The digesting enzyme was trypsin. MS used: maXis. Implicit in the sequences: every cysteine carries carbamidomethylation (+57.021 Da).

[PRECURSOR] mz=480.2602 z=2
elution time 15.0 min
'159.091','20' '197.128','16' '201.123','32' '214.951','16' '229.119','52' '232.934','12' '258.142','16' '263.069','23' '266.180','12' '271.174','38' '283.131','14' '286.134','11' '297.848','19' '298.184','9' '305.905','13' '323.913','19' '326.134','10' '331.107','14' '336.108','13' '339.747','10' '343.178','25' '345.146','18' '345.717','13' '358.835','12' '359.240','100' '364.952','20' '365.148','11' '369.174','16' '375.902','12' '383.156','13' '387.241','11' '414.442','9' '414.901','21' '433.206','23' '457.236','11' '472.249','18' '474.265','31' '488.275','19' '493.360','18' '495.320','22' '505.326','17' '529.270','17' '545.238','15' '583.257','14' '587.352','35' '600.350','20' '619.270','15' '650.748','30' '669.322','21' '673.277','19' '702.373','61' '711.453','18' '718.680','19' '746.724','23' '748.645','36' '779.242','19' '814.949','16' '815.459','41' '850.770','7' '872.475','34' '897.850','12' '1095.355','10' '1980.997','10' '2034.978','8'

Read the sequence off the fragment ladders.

The precursor m/z of 480.2602 at charge 2+ translates to a neutral mass of 958.506 Da.

y series read C-terminus first; origin at water plus a proton (19.018):
y? 359.240: +340.222 = residues left unassigned
y? 474.265: +115.025 = D
y? 587.352: +113.087 = L/I
y? 702.373: +115.021 = D
y? 815.459: +113.086 = L/I
y? 872.475: +57.016 = G
From the last y ion up to MH+: 87.04 = S

Combined: SGLDLD<gap 340.222>. These steps give only the mass of each gap. I and L are not distinguished.

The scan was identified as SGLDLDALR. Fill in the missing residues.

The gap of 340.222 is ALR, calculated 340.222.
Whole peptide: calculated 958.508 Da, measured 958.506.

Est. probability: 99%
Ion assignments: 359.24 y(3) | 702.37 y(6) | 815.46 y(7) | 271.17 y(2)-NH3 | 587.35 y(5) | 872.48 y(8) | 474.27 y(4) | 343.18 y(6)-NH3++ | 258.14 b(3) | 457.24 y(4)-NH3